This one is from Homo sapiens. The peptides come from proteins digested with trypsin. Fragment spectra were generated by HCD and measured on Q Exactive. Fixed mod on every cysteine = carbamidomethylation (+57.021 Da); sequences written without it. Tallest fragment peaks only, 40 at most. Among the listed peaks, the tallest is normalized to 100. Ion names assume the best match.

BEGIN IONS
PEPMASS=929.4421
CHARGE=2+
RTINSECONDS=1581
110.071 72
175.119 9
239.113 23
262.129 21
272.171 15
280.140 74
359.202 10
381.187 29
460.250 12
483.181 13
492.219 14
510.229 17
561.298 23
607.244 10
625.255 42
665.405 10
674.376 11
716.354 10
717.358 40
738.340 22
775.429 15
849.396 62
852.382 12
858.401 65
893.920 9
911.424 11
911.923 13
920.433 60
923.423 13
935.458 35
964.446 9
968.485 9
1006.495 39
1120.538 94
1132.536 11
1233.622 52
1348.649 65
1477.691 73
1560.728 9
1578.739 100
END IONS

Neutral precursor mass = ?
Mass (neutral) 1856.870 Da, computed as (m/z − 1.00728) × 2.

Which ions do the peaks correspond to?
110.071 = imm. H | 175.119 = y1 | 239.113 = int. HT | 262.129 = b3-18 | 272.171 = y2 | 280.140 = b3 | 359.202 = y3 | 381.187 = b4 | 460.250 = y4 | 483.181 = int. HTED | 492.219 = b5-18 | 510.229 = b5 | 561.298 = y5 | 607.244 = b6-18 | 625.255 = b6 | 674.376 = y6 | 738.340 = b7 | 775.429 = y7 | 849.396 = y15-18^2 | 852.382 = b8 | 858.401 = y15^2 | 893.920 = y16^2 | 920.433 = precursor-18^2 | 923.423 = b9 | 935.458 = y8 | 1006.495 = y9 | 1120.538 = y10 | 1233.622 = y11 | 1348.649 = y12 | 1477.691 = y13 | 1560.728 = y14-18 | 1578.739 = y14

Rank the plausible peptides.
AAHTEDINACTLTTSPR - 99%

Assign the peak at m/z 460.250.
m/z 460.250 is labelled y4, which refers to the last 4 residues (TSPR), charge 1+.

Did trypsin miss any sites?
It has none.

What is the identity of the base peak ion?
Assignment for m/z 1578.739: y14, i.e. the last 14 residues (TEDINACTLTTSPR), charge 1+.